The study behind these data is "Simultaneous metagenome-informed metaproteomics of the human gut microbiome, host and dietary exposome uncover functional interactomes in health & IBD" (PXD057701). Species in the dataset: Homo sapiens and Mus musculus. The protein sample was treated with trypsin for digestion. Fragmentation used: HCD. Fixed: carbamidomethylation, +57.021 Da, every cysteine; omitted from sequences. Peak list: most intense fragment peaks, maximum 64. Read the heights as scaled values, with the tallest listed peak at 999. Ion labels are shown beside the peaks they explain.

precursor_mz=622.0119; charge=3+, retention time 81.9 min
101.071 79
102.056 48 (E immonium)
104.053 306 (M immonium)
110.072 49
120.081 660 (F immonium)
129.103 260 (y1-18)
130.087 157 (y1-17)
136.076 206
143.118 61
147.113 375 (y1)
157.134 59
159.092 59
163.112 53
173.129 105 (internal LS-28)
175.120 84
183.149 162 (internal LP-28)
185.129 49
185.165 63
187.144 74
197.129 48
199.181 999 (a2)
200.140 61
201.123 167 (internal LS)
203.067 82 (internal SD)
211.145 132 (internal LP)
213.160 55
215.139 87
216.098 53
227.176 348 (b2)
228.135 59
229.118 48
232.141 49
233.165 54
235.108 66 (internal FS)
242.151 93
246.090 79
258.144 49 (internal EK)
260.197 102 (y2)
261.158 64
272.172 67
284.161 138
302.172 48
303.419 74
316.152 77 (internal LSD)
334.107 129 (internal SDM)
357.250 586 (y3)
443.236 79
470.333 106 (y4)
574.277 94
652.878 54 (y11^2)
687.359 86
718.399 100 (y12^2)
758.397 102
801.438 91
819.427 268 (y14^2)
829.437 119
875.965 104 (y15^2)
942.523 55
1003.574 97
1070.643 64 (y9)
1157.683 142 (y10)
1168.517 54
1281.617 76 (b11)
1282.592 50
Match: ILSDMFSTEKEILPLK, probability 99%
Mods: none; Chemical formula: C85H142N18O26S; Theoretical neutral mass: 1863.0063 Da; Matched intensity: 68%; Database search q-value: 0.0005; Source protein: Carboxylesterase 1C (Ces1c, P23953); Protein positions: 96-111; Protein's organism: Mus musculus; Precursor neutral mass: 1863.014 Da; Residues the ladder does not order: S3-D4, T8-E11